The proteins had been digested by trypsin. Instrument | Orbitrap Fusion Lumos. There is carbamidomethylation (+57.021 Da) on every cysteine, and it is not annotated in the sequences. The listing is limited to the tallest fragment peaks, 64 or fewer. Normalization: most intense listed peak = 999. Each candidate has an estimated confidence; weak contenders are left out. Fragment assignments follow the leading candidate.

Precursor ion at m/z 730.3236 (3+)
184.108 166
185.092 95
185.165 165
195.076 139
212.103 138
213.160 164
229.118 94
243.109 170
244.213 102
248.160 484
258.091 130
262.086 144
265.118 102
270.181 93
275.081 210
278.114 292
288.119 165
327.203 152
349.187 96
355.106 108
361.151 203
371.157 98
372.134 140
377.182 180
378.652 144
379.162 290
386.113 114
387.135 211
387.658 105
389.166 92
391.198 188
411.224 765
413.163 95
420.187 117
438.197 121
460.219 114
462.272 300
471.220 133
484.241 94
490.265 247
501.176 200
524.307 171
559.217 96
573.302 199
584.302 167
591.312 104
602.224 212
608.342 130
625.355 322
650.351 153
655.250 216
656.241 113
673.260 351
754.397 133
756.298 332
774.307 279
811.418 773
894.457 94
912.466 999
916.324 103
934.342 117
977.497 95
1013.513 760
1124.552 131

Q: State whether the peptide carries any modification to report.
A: No, none to report.

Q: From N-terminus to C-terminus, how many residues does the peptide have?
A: Its length is 19 residues.

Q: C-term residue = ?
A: It is lysine (K).

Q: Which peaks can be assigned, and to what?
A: 184.108 (a2), 195.076 (b2-17), 212.103 (b2), 243.109 (NQ internal), 248.160 (y2), 258.091 (PC internal), 262.086 (TC internal), 265.118 (YT internal), 275.081 (CN internal), 288.119 (TGE internal), 355.106 (b3-17), 372.134 (b3), 387.135 (PCE internal), 389.166 (TTGE internal), 411.224 (y3), 501.176 (b4), 524.307 (y4), 559.217 (PCETA internal), 602.224 (b5), 625.355 (y5), 655.250 (b6-18), 673.260 (b6), 754.397 (y6), 756.298 (b7-18), 774.307 (b7), 811.418 (y7), 894.457 (y8-18), 912.466 (y8), 916.324 (b8-18), 934.342 (b8), 1013.513 (y9), 1124.552 (y10-17)

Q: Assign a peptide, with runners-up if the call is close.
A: NPCETATCNQTTGETIYTK
Confidence: high